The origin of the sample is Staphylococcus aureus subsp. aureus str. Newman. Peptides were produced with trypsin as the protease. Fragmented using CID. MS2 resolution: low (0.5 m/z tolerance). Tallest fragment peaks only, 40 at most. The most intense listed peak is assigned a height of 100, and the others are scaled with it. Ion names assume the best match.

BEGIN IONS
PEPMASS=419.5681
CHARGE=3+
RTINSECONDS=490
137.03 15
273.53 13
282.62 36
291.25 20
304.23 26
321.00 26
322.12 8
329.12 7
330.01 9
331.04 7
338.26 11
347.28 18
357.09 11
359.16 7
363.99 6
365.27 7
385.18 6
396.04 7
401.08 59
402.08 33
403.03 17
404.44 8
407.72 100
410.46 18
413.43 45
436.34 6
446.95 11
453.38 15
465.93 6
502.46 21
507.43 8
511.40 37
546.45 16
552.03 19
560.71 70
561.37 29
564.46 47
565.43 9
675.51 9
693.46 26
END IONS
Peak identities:
y5++ or b5++: 282.62
y2: 291.25
b6-H2O++ or y6-H2O++: 338.26
b3: 365.27
b8-H2O++: 410.46
b4: 436.34
y8++: 446.95
y9-H2O++: 502.46
y4: 507.43
y9++: 511.40
b5-H2O or y5-H2O: 546.45
b10++ or y10-H2O++: 552.03
y10++: 560.71
y5 or b5: 564.46
b6-H2O or y6-H2O: 675.51
y6 or b6: 693.46
Best candidate: K[Label:13C(6)15N(2)]VEAQEGSEK[Label:13C(6)15N(2)]K[Label:13C(6)15N(2)], 0.99
Modified residues: a heavy SILAC label on K1, a heavy SILAC label on K10 and a heavy SILAC label on K11
Monoisotopic mass: 1255.6834 Da
Mass error: -0.8 ppm
Matched intensity: 43%
Backbone bonds with an ion: 6 of 10
Source protein: Small ribosomal subunit protein uS19 (rpsS, A6QJ88)
Taxon: Staphylococcus aureus
Precursor neutral mass: 1255.682 Da
Stretches of unproven order: Q5-G7, S8-E9